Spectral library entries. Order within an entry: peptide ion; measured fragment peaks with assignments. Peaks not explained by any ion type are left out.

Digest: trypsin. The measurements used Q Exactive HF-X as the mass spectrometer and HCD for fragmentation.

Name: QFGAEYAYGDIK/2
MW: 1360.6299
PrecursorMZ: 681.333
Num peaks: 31
101.073 273 a1
120.083 460 Imm-F
129.068 216 internal GA
129.104 413 y1-H2O
130.088 266 y1-NH3
136.078 380 Imm-Y
147.115 603 y1
201.090 163 internal AE
248.143 826 a2
258.127 188 b2-H2O
259.111 446 b2-NH3
260.201 999 y2
276.138 244 b2
316.134 554 b3-NH3
336.124 230 internal YGD
386.188 134 b4-H2O
387.172 484 b4-NH3
407.161 138 internal AYGD
432.252 451 y4
515.233 150 b5-H2O
516.218 309 b5-NH3
595.318 613 y5
666.356 651 y6
672.326 687 precursor-H2O²⁺
749.340 165 b7-H2O
829.421 772 y7
940.451 148 y8-H2O
958.466 431 y8
1029.504 128 y9
1084.452 463 b10-H2O
1086.524 645 y10
Confidence in the match: firm

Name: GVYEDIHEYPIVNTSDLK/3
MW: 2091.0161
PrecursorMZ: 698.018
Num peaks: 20
110.073 81 Imm-H
129.104 999 a2
136.078 614 Imm-Y
147.115 122 y1
157.100 216 b2
183.152 102 internal PI-CO
211.147 66 internal PI
260.201 164 y2
408.146 90 internal YED
493.788 78 y9²⁺
563.316 100 y5
677.356 222 y6
708.373 85 y12²⁺
776.425 261 y7
889.512 64 y8
943.429 74 b8
968.487 185 y16²⁺
986.566 221 y9
1106.497 123 b9
1149.632 86 y10
Confidence in the match: good

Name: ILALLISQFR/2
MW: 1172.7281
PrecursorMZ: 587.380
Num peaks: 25
120.083 72 Imm-F
157.136 83 internal LA-CO
173.131 24 internal IS-CO
175.122 100 y1
185.131 147 internal LA
199.183 890 a2
201.127 35 internal IS
227.179 848 b2
298.217 839 b3
305.165 37 y2-NH3
322.192 48 y2
340.266 52 internal LLI
383.308 143 a4
411.302 355 b4
450.254 70 y3
496.393 35 a5
520.261 35 y4-NH3
524.390 87 b5
537.286 482 y4
650.371 737 y5
746.428 22 y6-NH3
763.457 740 y6
876.542 382 y7
947.580 999 y8
1060.669 110 y9
Confidence in the match: firm

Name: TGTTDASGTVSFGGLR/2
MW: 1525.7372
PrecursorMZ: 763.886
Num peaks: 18
120.083 116 Imm-F
159.079 243 b2
175.123 173 y1
242.118 132 b3-H2O
260.128 202 b3
343.166 232 b4-H2O
402.253 124 y4
458.194 254 b5-H2O
476.203 153 b5
529.230 161 b6-H2O
636.356 422 y6
754.878 118 precursor-H2O²⁺
836.476 235 y8
893.498 678 y9
980.530 999 y10
1051.567 495 y11
1166.597 444 y12
1267.651 200 y13
Confidence in the match: firm